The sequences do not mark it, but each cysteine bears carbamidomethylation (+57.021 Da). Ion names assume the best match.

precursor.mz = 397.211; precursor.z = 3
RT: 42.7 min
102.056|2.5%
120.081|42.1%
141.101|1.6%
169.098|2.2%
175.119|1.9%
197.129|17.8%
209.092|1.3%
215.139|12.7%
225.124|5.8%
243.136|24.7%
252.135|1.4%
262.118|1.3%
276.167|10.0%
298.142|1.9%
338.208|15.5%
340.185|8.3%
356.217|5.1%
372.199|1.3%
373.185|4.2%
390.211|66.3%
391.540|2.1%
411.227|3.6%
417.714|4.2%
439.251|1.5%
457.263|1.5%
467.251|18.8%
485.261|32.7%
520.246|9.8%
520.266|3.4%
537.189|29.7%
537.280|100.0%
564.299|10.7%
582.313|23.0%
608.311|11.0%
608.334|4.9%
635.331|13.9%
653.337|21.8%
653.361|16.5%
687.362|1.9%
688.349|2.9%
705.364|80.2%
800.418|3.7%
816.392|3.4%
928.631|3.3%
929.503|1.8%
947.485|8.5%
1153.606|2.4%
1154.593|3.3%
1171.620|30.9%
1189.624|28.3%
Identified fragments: 102.056 = a1, 120.081 = imm(F), 141.101 = PA-CO internal, 169.098 = PA internal, 175.119 = y1, 215.139 = a2, 225.124 = b2-H2O, 243.136 = b2, 262.118 = FN internal, 276.167 = y2, 298.142 = EPA internal, 338.208 = b3-H2O, 340.185 = LEP internal, 356.217 = b3, 372.199 = y3-H2O, 373.185 = y3-NH3, 390.211 = y3, 391.540 = parent-NH3+++, 411.227 = LEPA internal, 417.714 = y7++, 457.263 = a4, 467.251 = b4-H2O, 485.261 = b4, 520.246 = y4-NH3, 537.280 = y4, 564.299 = b5-H2O, 582.313 = b5, 608.311 = y5, 635.331 = b6-H2O, 653.361 = b6, 687.362 = y6-H2O, 688.349 = y6-NH3, 705.364 = y6, 800.418 = b7, 816.392 = y7-H2O, 947.485 = y8, 1189.624 = parent
Top hit: EILEPAFNTR
Confidence: confident
Formula: C53H84N14O17
Calculated monoisotopic mass: 1188.6139 Da
Cleavages seen: 8 of 9
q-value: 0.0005
Residues whose order the peaks leave open: E1-I2

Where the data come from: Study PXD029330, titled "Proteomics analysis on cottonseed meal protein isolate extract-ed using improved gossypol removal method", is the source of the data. The sample was prepared from Gossypium hirsutum. Sample conditions: material: cottonseed meal protein isolate; treatment: gossypol removal (phosphoric acid in ethanol). The digestion used trypsin. Instrument used: TripleTOF 6600.